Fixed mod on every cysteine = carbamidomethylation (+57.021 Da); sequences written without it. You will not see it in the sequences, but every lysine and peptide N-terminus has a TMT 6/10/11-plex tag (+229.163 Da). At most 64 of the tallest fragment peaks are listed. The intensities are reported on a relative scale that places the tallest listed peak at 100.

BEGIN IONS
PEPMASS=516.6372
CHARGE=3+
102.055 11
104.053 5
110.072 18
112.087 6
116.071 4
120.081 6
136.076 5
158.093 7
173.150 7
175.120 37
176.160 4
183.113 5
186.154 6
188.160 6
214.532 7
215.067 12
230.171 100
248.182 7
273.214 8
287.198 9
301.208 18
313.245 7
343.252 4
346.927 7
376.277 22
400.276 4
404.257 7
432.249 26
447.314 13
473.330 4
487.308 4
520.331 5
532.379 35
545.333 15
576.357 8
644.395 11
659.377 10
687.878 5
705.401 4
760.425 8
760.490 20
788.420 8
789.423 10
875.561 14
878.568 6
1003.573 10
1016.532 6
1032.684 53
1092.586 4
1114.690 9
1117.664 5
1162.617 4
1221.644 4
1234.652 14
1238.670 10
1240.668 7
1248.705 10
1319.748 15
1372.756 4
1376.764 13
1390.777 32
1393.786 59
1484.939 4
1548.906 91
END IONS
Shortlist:
#1 AMLNEVEKR: confident
Mods: only the fixed ones; Molecular formula: C61[13C]8H120N16[15N]2O19S; Calculated mass: 1546.8907 Da; Precursor error: -0.6 ppm; Share of listed intensity explained: 39%; Bonds covered: 7 of 8; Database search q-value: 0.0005; Precursor neutral mass: 1546.890 Da; Order taken from the database: V6-E7
What each peak is:
* 102.055 = immonium E
* 104.053 = immonium M
* 112.087 = immonium R-NH3
* 158.093 = y1-NH3
* 175.120 = y1
* 230.171 = cleaved tag
* 273.214 = a1
* 301.208 = b1
* 404.257 = a2
* 432.249 = b2
* 532.379 = y2
* 545.333 = b3
* 644.395 = y3-NH3
* 659.377 = b4
* 760.425 = a5
* 760.490 = y4
* 788.420 = b5
* 1003.573 = y6
* 1016.532 = b7

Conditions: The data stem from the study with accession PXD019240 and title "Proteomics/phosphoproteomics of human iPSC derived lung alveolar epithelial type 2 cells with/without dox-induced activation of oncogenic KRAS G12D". Sample species: Homo sapiens. Experimental condition: strain: iPSC line with NKX2-1 GFP and SFTPC tdTomato reporters; material: iPSC-derived alveolar epithelial type 2 cells; genotype: doxycycline-inducible KRAS G12D in AAVS1; extract: whole proteome; tmt mix: doxycycline vs vehicle. Protease: trypsin. MS used: Q Exactive HF-X. The peak lists were processed by MaxQuant, which moves fragments of known charge to their 1+ m/z.